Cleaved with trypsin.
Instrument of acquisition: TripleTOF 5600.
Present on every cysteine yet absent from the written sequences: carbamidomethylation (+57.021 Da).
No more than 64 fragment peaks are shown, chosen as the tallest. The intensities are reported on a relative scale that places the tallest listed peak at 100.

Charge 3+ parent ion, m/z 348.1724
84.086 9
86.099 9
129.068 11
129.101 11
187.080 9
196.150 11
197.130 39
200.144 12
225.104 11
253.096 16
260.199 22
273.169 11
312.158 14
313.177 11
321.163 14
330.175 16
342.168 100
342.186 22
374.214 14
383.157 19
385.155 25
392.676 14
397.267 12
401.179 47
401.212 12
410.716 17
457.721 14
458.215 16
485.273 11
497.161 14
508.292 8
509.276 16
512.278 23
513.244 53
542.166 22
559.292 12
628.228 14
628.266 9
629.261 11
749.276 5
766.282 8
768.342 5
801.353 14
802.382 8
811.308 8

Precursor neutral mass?
M = (m/z − 1.00728) × 3 = 1041.495 Da.

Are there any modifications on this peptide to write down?
No, none.

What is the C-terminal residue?
Lysine (K)

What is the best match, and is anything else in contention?
QICEDHIK, probability 99%

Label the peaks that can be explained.
129.101 is y1-H2O, 260.199 is y2, 312.158 is y5-H2O++, 321.163 is y5++, 342.168 is precursor-H2O+++, 383.157 is b6-H2O++, 385.155 is b3-NH3, 401.179 is y6++, 457.721 is y7++, 512.278 is y4, 542.166 is CEDH internal, 628.228 is b5-H2O, 766.282 is b6-NH3, 801.353 is y6

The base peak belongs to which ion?
The ion at m/z 342.168 is precursor-H2O+++, corresponding to the whole peptide after loss of water.

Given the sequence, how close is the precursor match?
Expected m/z 348.1711; deviation +3.9 ppm.

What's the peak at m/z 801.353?
m/z 801.353 is y6: the last 6 residues (CEDHIK), charge 1+.

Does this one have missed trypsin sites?
Missed cleavages: none.